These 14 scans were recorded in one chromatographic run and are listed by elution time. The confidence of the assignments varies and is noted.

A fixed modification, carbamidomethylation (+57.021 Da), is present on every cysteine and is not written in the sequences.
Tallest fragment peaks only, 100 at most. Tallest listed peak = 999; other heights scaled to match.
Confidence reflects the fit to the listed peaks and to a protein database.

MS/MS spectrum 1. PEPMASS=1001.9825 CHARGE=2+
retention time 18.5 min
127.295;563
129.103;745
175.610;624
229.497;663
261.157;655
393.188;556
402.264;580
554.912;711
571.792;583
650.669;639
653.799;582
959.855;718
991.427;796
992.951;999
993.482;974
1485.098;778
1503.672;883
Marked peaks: y2 261.16; y12 1503.67; y1-18 129.10; precursor-17(2+) 992.95
Peptide call: KLEQSEEEQQQQQQNK via the M+1 peak
Est. probability: 60%

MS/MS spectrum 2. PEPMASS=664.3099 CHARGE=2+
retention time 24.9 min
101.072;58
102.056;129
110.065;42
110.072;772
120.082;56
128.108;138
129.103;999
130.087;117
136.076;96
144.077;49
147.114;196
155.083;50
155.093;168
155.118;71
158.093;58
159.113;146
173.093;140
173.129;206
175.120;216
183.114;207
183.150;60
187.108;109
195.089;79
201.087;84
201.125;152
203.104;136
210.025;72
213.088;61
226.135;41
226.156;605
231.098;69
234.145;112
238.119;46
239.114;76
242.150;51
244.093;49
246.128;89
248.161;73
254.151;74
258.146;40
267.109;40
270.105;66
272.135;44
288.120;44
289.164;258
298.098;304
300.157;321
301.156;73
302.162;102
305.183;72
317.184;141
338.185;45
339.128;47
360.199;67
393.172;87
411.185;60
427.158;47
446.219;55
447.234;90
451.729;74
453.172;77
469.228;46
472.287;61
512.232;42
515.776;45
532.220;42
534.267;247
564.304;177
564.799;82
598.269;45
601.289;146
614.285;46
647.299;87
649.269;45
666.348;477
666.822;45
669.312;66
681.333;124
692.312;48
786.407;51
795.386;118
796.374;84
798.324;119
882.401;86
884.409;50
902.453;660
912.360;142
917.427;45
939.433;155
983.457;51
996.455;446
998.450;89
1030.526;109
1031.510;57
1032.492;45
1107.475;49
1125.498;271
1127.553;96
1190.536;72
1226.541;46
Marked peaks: y1 175.12; y3 360.20; y4 447.23; y5 534.27; y6 681.33; y7 795.39; y8 882.40; y9 939.43; y10 996.46; y11 1125.50; y12 1226.54; b2 201.13; y1-17 158.09; y11-18 1107.48; b2-18 183.11; a2 173.13; internal EGG 244.09; internal TEG 288.12; imm(Q) 101.07; imm(E) 102.06; imm(F) 120.08
Peptide call: VTEGGSNFSSGQR via the M+2 peak
Est. probability: 90%
Explained intensity: 22% | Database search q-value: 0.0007

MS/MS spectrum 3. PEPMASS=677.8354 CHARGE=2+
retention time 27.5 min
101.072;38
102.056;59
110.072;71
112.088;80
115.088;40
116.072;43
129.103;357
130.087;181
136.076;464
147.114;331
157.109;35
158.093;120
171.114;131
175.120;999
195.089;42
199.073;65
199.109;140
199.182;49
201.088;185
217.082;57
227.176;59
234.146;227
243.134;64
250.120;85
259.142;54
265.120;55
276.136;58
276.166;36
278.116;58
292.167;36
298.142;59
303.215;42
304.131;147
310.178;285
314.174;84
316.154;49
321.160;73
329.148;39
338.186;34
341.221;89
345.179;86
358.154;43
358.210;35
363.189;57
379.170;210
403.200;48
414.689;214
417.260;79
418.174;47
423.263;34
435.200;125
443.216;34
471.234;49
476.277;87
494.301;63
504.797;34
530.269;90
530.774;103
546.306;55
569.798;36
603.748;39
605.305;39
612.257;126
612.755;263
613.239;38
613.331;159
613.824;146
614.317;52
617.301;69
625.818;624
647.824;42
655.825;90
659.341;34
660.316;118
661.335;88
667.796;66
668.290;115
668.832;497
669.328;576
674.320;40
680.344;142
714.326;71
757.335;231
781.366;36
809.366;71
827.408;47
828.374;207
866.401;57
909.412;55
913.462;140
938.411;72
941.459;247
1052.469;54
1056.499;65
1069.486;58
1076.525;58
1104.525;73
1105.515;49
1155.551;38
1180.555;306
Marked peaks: y1 175.12; y2 303.22; y3 417.26; y4 546.31; y9(2+) 569.80; b2 217.08; b3 316.15; b7 809.37; b8 938.41; b9 1052.47; b10 1180.56; y1-18 157.11; y1-17 158.09; y7-17 909.41; b2-18 199.07; b3-18 298.14; a1 102.06; precursor-18(2+) 668.83; precursor-17(2+) 669.33; internal VIQ 341.22; imm(Q) 101.07; imm(R-17) 112.09
Peptide call: ESVIQTEENKR with a sodium ion in place of a proton (+21.982 Da) (unlocalised)
Est. probability: 90%

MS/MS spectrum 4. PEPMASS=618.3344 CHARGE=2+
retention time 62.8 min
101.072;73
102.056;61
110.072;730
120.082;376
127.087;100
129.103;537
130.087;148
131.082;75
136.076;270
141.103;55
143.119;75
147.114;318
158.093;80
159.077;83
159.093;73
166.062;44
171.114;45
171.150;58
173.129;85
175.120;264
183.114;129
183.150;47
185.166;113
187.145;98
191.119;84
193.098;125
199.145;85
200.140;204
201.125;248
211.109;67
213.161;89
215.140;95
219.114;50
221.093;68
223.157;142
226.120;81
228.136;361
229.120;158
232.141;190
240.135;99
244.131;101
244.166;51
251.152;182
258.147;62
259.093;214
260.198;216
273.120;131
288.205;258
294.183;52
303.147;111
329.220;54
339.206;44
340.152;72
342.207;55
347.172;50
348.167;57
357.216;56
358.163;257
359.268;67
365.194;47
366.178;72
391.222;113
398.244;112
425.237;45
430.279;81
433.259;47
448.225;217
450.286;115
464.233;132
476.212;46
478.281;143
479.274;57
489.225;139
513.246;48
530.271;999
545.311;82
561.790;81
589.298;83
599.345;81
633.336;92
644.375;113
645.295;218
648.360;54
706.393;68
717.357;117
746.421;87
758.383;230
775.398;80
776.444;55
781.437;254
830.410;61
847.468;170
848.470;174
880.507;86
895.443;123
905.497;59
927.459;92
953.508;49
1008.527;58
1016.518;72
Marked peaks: y1 175.12; y2 232.14; y5 530.27; y6 645.30; y7 758.38; y8 895.44; y8(2+) 448.23; y9 1008.53; y10(2+) 561.79; b2 228.14; b4 478.28; b6 706.39; y1-17 158.09; y5-17 513.25; b2-17 211.11; a2 200.14; a4 450.29; internal NLH 365.19; internal HID 366.18; imm(H) 110.07
Peptide call: INLHIDPSNGR
Est. probability: 99%
Explained intensity: 33% | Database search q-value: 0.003

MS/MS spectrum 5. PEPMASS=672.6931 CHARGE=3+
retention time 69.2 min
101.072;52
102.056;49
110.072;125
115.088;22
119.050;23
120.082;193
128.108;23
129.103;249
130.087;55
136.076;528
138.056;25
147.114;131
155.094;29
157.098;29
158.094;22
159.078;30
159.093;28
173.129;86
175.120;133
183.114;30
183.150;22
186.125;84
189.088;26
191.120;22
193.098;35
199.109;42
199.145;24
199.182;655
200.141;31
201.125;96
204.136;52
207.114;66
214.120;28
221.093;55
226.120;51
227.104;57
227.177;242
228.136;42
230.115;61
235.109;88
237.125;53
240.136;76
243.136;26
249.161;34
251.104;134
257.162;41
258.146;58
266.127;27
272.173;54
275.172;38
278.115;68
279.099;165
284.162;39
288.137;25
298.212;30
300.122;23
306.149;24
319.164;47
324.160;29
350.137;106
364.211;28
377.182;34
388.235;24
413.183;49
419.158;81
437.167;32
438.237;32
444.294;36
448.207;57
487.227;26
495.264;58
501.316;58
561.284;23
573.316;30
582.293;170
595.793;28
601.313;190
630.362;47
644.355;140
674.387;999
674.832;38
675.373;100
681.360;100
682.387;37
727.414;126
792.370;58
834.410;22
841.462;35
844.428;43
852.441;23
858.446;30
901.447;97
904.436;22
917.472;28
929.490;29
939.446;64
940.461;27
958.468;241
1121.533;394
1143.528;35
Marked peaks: y1 175.12; y3 388.24; y4 501.32; y5 630.36; y6 727.41; y6(2+) 364.21; y7 841.46; b6 682.39; y1-17 158.09; imm(Q) 101.07; imm(E) 102.06; imm(Y) 136.08
Peptide call: KITNPQLESYNPELVNR via the M+1 peak
Est. probability: 60%

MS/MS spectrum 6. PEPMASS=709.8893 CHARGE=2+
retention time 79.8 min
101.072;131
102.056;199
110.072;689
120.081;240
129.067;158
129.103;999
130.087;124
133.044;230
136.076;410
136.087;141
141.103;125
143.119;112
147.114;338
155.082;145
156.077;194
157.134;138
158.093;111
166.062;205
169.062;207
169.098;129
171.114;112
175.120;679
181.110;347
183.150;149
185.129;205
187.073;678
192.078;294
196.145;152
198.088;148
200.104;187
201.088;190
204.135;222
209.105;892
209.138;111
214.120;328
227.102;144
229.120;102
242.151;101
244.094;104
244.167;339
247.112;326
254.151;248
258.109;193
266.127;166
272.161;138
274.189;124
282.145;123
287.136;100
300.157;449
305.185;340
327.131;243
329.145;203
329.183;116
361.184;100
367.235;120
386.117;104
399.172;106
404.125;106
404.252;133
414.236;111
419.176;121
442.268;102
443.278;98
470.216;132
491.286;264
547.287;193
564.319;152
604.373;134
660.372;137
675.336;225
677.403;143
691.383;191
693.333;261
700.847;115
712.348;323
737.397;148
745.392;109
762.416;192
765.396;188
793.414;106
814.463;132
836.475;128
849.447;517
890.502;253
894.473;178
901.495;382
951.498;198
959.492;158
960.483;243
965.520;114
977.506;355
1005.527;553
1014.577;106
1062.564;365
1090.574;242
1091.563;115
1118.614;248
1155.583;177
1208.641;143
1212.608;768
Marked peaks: y1 147.11; y2 204.14; y3 305.19; y4 404.25; y5 491.29; y6 604.37; y9 890.50; y10 1005.53; y11 1118.61; b2 187.07; b3 300.16; y1-18 129.10; y1-17 130.09; b2-18 169.06; b3-18 282.15; a1 102.06; a3 272.16; imm(Q) 101.07
Peptide call: EGIIDGTQLSVTGK via the M+1 peak
Est. probability: 99%
Explained intensity: 24% | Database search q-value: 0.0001

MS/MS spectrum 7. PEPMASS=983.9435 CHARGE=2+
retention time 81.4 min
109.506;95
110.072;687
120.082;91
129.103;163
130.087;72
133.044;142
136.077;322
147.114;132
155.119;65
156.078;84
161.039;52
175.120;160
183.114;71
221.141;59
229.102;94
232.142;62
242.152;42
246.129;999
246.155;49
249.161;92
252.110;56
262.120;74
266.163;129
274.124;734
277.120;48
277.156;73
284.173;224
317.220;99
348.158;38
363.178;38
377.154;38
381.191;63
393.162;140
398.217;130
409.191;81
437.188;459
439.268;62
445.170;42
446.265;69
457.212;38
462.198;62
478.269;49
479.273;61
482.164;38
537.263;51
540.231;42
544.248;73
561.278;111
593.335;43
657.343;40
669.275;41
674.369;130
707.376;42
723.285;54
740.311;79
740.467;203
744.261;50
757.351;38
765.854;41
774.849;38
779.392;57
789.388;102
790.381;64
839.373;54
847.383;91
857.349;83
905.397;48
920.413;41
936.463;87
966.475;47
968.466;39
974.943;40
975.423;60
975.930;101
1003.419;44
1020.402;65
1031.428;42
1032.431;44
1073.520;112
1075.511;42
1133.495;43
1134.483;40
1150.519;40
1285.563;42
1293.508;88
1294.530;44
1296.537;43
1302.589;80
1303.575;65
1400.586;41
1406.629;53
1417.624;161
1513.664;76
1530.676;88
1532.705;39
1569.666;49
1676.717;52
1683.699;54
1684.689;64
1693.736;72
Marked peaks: y1 147.11; y2 284.17; y3 398.22; y4 561.28; y5 674.37; y6 789.39; y7 936.46; y8 1073.52; y8(2+) 537.26; y10 1302.59; y11 1417.62; y12 1530.68; y12(2+) 765.85; y13 1693.74; y13(2+) 847.38; b2 274.12; b3 437.19; b8 1031.43; b10 1293.51; b11 1406.63; b12 1569.67; b13 1683.70; y1-18 129.10; y1-17 130.09; y2-18 266.16; y3-17 381.19; y4-17 544.25; y5-17 657.34; y10-17 1285.56; y11-17 1400.59; y12-17 1513.66; y12-17(2+) 757.35; y13-17 1676.72; a1 133.04; a2 246.13; a3 409.19; precursor-18(2+) 974.94; precursor-17(2+) 975.42; internal LY-28 249.16; internal NH 252.11; internal LY 277.16; internal DNDH 482.16; imm(H) 110.07; imm(F) 120.08; imm(Y) 136.08; precursor-17(2+) M+1 975.93; b8 M+1 1032.43; b13 M+1 1684.69
Peptide call: CLYLDNDHFDLYNHK
Est. probability: 99%
Explained intensity: 68% | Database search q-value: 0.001

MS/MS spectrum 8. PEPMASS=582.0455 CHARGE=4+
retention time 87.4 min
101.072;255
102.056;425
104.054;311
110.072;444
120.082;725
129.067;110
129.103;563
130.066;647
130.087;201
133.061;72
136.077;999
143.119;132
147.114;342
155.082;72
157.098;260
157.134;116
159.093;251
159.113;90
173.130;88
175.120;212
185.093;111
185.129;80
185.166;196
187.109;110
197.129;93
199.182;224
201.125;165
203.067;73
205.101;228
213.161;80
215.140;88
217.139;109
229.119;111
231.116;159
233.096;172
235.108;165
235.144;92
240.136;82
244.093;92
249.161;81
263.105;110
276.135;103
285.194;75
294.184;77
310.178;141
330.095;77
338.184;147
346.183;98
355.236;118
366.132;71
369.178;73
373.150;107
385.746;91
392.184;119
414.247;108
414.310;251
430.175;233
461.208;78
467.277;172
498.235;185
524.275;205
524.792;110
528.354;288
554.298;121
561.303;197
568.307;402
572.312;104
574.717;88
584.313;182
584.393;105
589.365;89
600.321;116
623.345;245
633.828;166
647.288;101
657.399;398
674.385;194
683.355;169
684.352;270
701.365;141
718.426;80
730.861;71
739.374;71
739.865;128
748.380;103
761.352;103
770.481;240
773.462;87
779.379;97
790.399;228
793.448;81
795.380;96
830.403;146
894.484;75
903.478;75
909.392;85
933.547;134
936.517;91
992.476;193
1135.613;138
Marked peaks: y1 147.11; y3 414.31; y4 528.35; y5 657.40; y6 770.48; y6(2+) 385.75; y7 933.55; y7(2+) 467.28; y8(2+) 524.79; y9 1135.61; y9(2+) 568.31; y10(2+) 633.83; y11(2+) 684.35; y12(2+) 748.38; b3 285.19; b5 600.32; b6 701.37; b7 830.40; y1-18 129.10; y1-17 130.09; y12-18(2+) 739.37; y12-17(2+) 739.87; b6-18 683.36; internal SDY 366.13; internal DYL 392.18; imm(Q) 101.07; imm(E) 102.06; imm(M) 104.05; imm(Y) 136.08; imm(W) 159.09
Peptide call: KGVEWTEQTMSDYLENPK(me3)K
Est. probability: 85%
Explained intensity: 41%

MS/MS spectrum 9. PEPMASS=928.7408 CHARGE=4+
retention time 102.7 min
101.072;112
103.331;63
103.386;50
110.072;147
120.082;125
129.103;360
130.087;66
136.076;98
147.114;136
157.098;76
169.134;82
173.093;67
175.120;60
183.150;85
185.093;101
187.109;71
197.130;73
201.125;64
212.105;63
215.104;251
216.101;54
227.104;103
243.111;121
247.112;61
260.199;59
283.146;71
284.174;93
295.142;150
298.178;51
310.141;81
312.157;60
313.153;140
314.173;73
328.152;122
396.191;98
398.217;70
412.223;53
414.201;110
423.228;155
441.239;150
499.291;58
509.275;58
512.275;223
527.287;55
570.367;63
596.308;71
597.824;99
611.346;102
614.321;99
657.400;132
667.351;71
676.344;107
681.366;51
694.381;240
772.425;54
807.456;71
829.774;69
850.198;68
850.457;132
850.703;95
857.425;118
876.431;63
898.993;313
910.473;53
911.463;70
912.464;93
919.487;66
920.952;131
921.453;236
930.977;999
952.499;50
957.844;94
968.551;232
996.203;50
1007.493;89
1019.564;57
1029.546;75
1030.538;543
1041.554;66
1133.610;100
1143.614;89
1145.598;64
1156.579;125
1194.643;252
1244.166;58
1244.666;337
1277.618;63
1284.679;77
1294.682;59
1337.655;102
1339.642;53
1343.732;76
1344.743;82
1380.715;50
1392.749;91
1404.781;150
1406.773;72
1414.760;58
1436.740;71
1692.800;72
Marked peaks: y1 147.11; y2 260.20; y5 570.37; y6 657.40; y7 772.43; y9 968.55; y11 1194.64; y11(2+) 597.82; y13 1404.78; y24(2+) 1244.17; y24(3+) 829.77; y25(2+) 1294.68; y27(2+) 1392.75; y28(3+) 957.84; y33(4+) 850.20; b2 215.10; b3 314.17; y1-18 129.10; y1-17 130.09; y13-17(2+) 694.38; b9-17 910.47; b17-18(2+) 857.43; b18-18(2+) 930.98; a2 187.11; internal PSQ-18 295.14; internal LSP 298.18; internal DVP 312.16; internal PSQ 313.15; internal VPSQ 412.22; internal PSQT 414.20; internal PEPV 423.23; internal PSQTL 527.29; internal PSQTLS 614.32; imm(Q) 101.07; imm(H) 110.07; imm(F) 120.08; y24(2+) M+1 1244.67
Peptide call: VDVPSQTLSPVTPTHDGFGGSVKPLPEPVDSPNVIK via the M+1 peak
Est. probability: 75%
Other possibilities: VDVPSQ(deam)TLSPVTPTHDGFGGSVKPLPEPVDSPNVIK, probability 15%
Either deamidation, or the instrument picked a heavier isotope.

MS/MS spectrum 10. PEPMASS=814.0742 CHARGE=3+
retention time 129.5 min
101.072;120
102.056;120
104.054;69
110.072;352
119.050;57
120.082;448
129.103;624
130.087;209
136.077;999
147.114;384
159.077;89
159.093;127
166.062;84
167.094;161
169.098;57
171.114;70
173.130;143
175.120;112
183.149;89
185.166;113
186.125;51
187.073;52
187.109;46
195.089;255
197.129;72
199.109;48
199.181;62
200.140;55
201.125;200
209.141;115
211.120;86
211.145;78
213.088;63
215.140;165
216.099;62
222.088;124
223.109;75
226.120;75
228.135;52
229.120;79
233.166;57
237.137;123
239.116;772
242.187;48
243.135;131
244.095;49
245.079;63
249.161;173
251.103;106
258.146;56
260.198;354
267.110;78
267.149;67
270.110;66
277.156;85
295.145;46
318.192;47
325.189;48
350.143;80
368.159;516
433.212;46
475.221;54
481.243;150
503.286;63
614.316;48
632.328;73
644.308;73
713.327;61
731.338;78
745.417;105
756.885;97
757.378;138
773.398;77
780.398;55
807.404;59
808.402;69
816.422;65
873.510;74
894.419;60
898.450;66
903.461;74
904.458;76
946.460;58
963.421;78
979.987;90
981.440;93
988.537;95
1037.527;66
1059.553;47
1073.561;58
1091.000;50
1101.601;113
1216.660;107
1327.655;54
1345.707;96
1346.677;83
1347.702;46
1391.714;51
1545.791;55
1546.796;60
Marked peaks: y1 147.11; y2 260.20; y4 503.29; y5 632.33; y6 745.42; y7 873.51; y8 988.54; y10 1216.66; y11 1345.71; y13 1545.79; y13(2+) 773.40; y15(2+) 898.45; y16(2+) 979.99; b2 239.12; b3 368.16; b4 481.24; b5 644.31; b6 731.34; b8 981.44; b15(2+) 904.46; y1-18 129.10; y1-17 130.09; y2-18 242.19; y5-18 614.32; b3-18 350.14; b6-18 713.33; b8-18 963.42; a2 211.12; internal SL-28 173.13; internal SL 201.13; internal EI-28 215.14; internal QD-28 216.10; internal YS-28 223.11; internal DL 229.12; internal EI 243.14; internal QD 244.10; internal ED 245.08; internal IY-28 249.16; internal YS 251.10; internal HE 267.11; internal IY 277.16; imm(Q) 101.07; imm(E) 102.06; imm(H) 110.07; imm(Y) 136.08; y13 M+1 1546.80
Peptide call: THEIYSYSLEDLDKLEQDLK via the M+1 peak
Est. probability: 99%
Explained intensity: 63% | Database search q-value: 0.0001

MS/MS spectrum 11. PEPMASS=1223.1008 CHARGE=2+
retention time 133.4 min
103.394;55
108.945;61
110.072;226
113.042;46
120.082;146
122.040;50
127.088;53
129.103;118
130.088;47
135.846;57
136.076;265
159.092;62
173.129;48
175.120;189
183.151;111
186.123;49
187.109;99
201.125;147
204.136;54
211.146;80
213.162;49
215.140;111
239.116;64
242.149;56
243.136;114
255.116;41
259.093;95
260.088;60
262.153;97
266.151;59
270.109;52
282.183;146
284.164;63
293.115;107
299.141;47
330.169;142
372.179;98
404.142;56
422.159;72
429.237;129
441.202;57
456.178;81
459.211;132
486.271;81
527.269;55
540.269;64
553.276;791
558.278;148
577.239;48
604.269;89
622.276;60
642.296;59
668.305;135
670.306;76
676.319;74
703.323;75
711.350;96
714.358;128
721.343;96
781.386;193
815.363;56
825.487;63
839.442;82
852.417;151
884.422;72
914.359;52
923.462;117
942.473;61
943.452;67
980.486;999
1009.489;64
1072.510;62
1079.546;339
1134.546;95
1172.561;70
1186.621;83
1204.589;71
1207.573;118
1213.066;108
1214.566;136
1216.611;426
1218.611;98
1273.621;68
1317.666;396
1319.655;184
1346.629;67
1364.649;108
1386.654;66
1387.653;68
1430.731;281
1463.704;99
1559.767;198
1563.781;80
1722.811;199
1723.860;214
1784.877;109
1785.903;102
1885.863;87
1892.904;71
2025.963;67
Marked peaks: y1 175.12; y2 262.15; y5 553.28; y6 668.31; y7 781.39; y8 852.42; y9 923.46; y10 980.49; y11 1079.55; y11(2+) 540.27; y12 1216.61; y13 1317.67; y14 1430.73; y15 1559.77; y16 1722.81; y17(2+) 943.45; y19(2+) 1072.51; y21(2+) 1172.56; b2 187.11; b4 429.24; b5 558.28; b6 721.34; b11 1364.65; b12 1463.70; b3-18 282.18; b6-18 703.32; b11-18 1346.63; precursor-18(2+) 1213.07; internal SI-28 173.13; internal SI 201.13; internal LT 215.14; internal TH 239.12; internal IE 243.14; internal EE 259.09; internal DSG 260.09; internal EY 293.12; internal SIE 330.17; internal IEE 372.18; internal EEY 422.16; internal EYY 456.18; internal SIEE 459.21; imm(H) 110.07; imm(F) 120.08; imm(Y) 136.08
Peptide call: VSIEEYYELTHVGAALDSGFSR via the M+2 peak
Est. probability: 99%
Explained intensity: 65% | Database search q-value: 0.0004

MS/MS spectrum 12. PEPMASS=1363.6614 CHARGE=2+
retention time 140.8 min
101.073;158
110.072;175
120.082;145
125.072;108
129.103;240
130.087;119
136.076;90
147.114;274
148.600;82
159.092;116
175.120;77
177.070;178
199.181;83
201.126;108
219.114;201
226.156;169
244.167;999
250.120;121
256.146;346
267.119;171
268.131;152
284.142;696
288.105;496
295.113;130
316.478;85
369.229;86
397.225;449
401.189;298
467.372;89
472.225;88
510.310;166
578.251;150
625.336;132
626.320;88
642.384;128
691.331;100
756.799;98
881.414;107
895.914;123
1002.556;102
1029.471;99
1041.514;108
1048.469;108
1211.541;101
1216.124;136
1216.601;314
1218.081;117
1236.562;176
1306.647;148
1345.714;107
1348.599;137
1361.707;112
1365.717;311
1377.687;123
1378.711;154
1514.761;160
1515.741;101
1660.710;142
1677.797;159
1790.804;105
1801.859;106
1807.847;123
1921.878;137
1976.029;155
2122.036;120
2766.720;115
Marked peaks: y1 147.11; y2 244.17; y6 642.38; y12 1306.65; y13 1377.69; y14 1514.76; y15 1677.80; y17 1921.88; y21(2+) 1216.12; b2 295.11; b4 578.25; b5 691.33; b8 1048.47; b9 1211.54; b10 1348.60; y1-18 129.10; y1-17 130.09; y2-18 226.16; y10-17 1041.51; a2 267.12; internal PWI 397.23; internal PWII 510.31; internal PWIID 625.34; imm(H) 110.07; imm(F) 120.08; imm(Y) 136.08; imm(W) 159.09
Peptide call: YMPWIIDEYHAFTNTNSPTSIPK via the M+1 peak
Est. probability: 99%
Explained intensity: 44% | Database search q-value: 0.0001

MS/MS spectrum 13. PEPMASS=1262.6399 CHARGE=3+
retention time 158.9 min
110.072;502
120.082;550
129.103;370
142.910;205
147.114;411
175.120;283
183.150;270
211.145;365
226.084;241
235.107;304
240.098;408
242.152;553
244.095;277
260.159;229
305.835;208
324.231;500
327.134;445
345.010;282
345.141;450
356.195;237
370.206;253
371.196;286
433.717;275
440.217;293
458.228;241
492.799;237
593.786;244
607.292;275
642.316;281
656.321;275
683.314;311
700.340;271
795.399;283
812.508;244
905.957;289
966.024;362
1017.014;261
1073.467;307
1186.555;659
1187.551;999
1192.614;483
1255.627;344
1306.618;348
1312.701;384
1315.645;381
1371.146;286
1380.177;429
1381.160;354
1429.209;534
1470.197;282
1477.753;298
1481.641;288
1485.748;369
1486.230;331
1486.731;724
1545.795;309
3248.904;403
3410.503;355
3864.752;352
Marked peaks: y1 147.11; y22(2+) 1192.61; y24(2+) 1315.65; y25(2+) 1380.18; y27(2+) 1486.23; b2 244.10; b3 345.14; b4 458.23; b6 700.34; b21(2+) 1186.56; y1-18 129.10; y24-18(2+) 1306.62; y25-18(2+) 1371.15; y27-17(2+) 1477.75; b2-18 226.08; b3-18 327.13; b4-18 440.22; b6-17 683.31; b7-18 795.40; internal LAG 242.15; internal LNQ 356.20; imm(H) 110.07; imm(F) 120.08; y27(2+) M+1 1486.73
Peptide call: ENTLNQLLVEMDGFDTTDHVVVLAGTN(deam)RPDILDK via the M+2 peak
Est. probability: 90%
Explained intensity: 45%

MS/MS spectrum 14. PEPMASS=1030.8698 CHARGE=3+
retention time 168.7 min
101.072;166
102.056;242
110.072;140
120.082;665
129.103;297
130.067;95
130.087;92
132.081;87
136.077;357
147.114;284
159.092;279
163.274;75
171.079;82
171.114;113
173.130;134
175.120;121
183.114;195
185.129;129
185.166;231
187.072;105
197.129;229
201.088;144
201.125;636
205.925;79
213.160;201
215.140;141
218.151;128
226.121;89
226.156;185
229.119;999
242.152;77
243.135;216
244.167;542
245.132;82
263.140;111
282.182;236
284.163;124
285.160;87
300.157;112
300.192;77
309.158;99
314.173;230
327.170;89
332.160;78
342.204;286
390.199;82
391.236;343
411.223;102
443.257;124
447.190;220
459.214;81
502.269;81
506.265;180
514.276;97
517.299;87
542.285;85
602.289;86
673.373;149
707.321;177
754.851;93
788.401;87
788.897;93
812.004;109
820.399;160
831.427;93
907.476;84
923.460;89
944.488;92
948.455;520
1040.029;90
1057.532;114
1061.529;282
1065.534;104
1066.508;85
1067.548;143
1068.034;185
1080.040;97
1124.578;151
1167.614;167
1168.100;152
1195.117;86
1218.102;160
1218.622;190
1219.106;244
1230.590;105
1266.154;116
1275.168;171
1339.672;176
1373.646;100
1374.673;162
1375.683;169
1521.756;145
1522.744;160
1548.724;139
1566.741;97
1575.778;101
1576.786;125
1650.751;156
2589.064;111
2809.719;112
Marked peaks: y1 147.11; y2 244.17; y3 391.24; y4 506.27; y14(2+) 831.43; y19(2+) 1068.03; y20(2+) 1124.58; y21(2+) 1168.10; y22(2+) 1218.62; y23(2+) 1275.17; y24(2+) 1339.67; b2 229.12; b3 342.20; b5 542.29; y1-18 129.10; y1-17 130.09; y2-18 226.16; y23-18(2+) 1266.15; a2 201.13; internal ELA 314.17; internal DLTE 459.21; imm(E) 102.06; imm(F) 120.08
Peptide call: VELAELTSIGN(deam)SLTINKNDDLTELDFPK
Est. probability: 45%
Other possibilities: VELAELTSIGNSLTIN(deam)KNDDLTELDFPK, probability 25%; VELAELTSIGNSLTINKN(deam)DDLTELDFPK, probability 25%
The peaks do not settle the modification site.

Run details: Sample from Candida albicans. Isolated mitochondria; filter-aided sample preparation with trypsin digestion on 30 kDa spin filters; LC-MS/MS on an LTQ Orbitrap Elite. The digest was prepared with trypsin. For these measurements the instrument was LTQ Orbitrap Elite and fragmentation was done by HCD.